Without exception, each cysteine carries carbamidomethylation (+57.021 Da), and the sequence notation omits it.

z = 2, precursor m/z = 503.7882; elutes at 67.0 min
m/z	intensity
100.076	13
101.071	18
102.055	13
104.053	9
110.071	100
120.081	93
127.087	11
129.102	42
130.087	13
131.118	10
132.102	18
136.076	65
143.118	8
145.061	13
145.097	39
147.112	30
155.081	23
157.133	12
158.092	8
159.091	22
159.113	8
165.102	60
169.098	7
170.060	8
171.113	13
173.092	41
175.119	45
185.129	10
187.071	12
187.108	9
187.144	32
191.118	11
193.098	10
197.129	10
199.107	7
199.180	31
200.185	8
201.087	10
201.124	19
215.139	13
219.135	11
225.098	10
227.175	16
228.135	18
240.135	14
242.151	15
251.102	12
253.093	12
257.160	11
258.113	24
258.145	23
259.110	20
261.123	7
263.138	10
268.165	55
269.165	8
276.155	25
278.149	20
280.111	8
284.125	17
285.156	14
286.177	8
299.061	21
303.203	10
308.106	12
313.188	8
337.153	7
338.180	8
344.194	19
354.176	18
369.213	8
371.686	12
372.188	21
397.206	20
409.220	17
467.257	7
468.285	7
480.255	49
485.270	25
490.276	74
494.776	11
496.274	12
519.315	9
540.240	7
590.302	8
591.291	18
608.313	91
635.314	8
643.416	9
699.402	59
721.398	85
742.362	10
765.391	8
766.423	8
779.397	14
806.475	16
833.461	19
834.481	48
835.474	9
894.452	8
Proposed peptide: ATLLQAAYR
Chance of being right: 99%
Calculated mass: 1005.5607 Da | Bonds covered: 7 of 8 | Order not fixed by the main ion series: A1-T2
Ions assigned: 175.12 y1, 338.18 y2, 409.22 y3, 480.26 y4, 608.31 y5, 721.40 y6, 834.48 y7, 173.09 b2, 286.18 b3, 158.09 y1-NH3, 591.29 y5-NH3, 155.08 b2-H2O, 268.17 b3-H2O, 145.10 a2, 494.78 precursor-H2O²⁺, 313.19 internal-LQA, 101.07 imm. Q, 136.08 imm. Y

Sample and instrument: The protease here was trypsin. Tandem mass spectra were obtained by HCD.